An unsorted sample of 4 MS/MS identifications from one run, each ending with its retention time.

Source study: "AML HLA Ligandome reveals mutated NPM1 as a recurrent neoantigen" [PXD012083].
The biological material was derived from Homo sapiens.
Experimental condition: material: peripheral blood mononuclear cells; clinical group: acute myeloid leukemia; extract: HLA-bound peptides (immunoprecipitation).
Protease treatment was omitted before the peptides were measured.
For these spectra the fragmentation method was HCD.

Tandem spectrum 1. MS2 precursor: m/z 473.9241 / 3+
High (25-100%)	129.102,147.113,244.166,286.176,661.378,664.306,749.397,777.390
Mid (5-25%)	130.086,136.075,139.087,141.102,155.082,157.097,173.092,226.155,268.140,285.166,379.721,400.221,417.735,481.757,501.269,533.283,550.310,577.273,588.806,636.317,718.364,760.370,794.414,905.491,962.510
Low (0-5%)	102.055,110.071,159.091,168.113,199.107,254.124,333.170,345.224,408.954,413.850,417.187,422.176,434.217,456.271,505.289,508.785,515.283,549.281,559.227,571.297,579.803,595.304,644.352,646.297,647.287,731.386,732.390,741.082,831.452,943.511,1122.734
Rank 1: QRYESLKGVDPK
Estimated probability: 99%
Explained peaks: immonium E 102.055, y1-18 129.102, y1-17 130.086, immonium Y 136.075, y1 147.113, internal GV 157.097, y2-18 226.155, y2 244.166, b2-17 268.140, b2 285.166, internal KGVD 400.221, b8(2+) 481.757, y5 515.283, a4 549.281, b4 577.273, b10-18(2+) 579.803, b10(2+) 588.806, b5-18 646.297, b5 664.306, a6 749.397, b6-17 760.370, b6 777.390, b7 905.491, b8 962.510
Eluted at 43.9 min

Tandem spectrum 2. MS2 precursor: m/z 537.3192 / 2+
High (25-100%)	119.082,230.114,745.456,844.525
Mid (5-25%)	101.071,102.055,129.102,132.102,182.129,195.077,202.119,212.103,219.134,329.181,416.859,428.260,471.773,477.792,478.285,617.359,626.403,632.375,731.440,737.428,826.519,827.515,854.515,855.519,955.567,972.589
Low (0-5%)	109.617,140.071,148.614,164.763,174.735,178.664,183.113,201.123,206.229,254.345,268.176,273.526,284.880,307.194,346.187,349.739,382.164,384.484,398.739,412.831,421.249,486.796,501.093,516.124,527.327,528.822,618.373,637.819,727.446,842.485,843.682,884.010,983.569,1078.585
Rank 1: TQVKRLESL
Estimated probability: 99%
Explained peaks: immonium Q 101.071, immonium E 102.055, y1 132.102, y2-18 201.123, a2 202.119, b2-18 212.103, y2 219.134, b2 230.114, b5(2+) 307.194, b3 329.181, b7(2+) 428.260, b8(2+) 471.773, y8-18(2+) 477.792, y8-17(2+) 478.285, y8(2+) 486.796, internal KRLE 527.327, y5 617.359, y6-18 727.446, y6 745.456, y7-18 826.519, y7 844.525, y8-17 955.567, y8 972.589
Eluted at 57.3 min

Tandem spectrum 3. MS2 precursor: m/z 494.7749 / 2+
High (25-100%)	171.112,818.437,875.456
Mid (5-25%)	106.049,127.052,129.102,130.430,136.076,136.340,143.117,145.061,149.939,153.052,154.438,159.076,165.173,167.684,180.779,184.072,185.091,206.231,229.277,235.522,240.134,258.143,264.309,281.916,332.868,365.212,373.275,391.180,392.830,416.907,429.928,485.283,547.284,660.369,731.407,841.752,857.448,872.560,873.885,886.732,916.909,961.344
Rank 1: LGSALRPSTS
Estimated probability: 99%
Explained peaks: y1 106.049, a2 143.117, internal GS 145.061, internal SA 159.076, b2 171.112, internal PS 185.091, b3-18 240.134, b3 258.143, y4 391.180, y5 547.284, y6 660.369, y7 731.407, y8 818.437, y9-18 857.448, y9 875.456
Eluted at 41.7 min

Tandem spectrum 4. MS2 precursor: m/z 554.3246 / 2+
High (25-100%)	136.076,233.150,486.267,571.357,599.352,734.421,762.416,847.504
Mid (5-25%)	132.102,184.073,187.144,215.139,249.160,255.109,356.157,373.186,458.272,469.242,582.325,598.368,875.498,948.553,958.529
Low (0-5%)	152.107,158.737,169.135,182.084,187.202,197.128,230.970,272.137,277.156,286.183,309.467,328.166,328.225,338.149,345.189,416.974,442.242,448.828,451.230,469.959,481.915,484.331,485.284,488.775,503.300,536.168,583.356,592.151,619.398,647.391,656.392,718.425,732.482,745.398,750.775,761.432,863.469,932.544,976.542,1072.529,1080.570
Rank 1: DRTLIYITL
Estimated probability: 99%
Explained peaks: y1 132.102, immonium Y 136.076, y2-18 215.139, y2 233.150, internal IY-28 249.160, b2-17 255.109, b2 272.137, internal IY 277.156, y3-18 328.225, a3 345.189, b3-17 356.157, b3 373.186, a4 458.272, b4-17 469.242, b4 486.267, b8(2+) 488.775, a5 571.357, b5-17 582.325, b5 599.352, a6 734.421, b6 762.416, a7 847.504, b7 875.498, a8 948.553, b8-18 958.529, b8 976.542
Eluted at 136.3 min